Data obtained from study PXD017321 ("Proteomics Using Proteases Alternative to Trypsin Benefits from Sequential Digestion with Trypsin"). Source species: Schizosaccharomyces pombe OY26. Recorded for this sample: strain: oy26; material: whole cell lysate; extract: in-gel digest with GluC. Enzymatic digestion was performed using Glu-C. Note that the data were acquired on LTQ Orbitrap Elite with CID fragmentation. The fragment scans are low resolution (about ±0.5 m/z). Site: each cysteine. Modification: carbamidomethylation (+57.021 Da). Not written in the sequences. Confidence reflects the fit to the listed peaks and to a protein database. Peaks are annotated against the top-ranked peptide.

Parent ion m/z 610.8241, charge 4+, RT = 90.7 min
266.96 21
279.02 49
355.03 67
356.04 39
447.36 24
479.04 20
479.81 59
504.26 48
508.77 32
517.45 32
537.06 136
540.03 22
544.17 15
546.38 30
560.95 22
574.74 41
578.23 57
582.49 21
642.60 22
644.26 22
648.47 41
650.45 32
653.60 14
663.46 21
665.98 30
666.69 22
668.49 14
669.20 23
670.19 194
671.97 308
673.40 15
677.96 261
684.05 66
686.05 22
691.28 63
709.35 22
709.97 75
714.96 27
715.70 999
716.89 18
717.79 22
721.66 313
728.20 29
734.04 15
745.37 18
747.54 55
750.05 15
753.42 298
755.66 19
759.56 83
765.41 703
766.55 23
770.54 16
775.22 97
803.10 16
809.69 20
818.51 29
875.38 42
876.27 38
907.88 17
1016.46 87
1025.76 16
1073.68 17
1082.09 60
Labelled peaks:
y2 +ME 279.02
y6 691.28
b11^2 670.19
b13^2 +PI 775.22
b14^2 +S 818.51
b19^3 721.66
b20^3 +M 765.41
b18-18^3 677.96
b20-17^3 or b20-18^3 759.56
b18-18^2 or b18-17^2 1016.46
ID: MSKHVERPIIFPISNPTTLME
P(correct): 99%
Modified residues: none
Molecular formula: C109H178N28O31S2
Share of listed intensity explained: 37%
Backbone bonds with an ion: 6 of 20
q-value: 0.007
Protein match: NAD-dependent malic enzyme (mae2, P40375)
Taxon: Schizosaccharomyces pombe
Order not fixed by the main ion series: M1-F11, P12-I13, P16-L19